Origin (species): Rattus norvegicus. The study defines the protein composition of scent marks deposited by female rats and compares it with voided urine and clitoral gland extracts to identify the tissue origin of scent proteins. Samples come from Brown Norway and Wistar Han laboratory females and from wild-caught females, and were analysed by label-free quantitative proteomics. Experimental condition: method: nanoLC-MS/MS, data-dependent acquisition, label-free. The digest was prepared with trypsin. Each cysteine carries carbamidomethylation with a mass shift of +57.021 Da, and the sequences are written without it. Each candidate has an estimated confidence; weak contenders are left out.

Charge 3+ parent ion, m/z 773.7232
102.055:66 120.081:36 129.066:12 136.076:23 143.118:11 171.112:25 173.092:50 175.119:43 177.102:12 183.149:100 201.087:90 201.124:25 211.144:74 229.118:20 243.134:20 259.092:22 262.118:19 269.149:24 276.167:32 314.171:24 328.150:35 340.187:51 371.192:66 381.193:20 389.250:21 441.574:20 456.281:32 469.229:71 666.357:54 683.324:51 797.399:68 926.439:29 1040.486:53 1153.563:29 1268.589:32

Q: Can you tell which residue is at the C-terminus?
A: Arginine, R.

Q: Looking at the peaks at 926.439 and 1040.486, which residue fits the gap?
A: Gap of 114.047 observed, consistent with residue mass 114.043 for asparagine (N).

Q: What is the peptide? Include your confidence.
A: AELGIPLEEVDLNEMNYLTR
Confidence in the match: almost certain, 99%
Close rivals: none in contention

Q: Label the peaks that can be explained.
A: 183.15 (internal IP-CO), 201.09 (b2), 211.14 (internal IP), 469.23 (internal PLEE), 797.40 (y6), 371.19 (b4), 102.06 (imm. E), 666.36 (y5), 1040.49 (y8), 340.19 (internal PLE), 683.32 (internal PLEEVD), 173.09 (a2), 175.12 (y1), 276.17 (y2), 1268.59 (y10), 926.44 (y7), 1153.56 (y9), 201.12 (internal EV-CO), 171.11 (internal LG), 314.17 (b3), 136.08 (imm. Y), 259.09 (internal EE), 389.25 (y3), 229.12 (internal EV), 243.13 (internal EL), 143.12 (internal LG-CO)

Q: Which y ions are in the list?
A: y1, y2, y3, y5, y6, y7, y8, y9 and y10.

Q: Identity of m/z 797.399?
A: m/z: 797.399 | Ion: y6 | Description: the last 6 residues (MNYLTR), charge 1+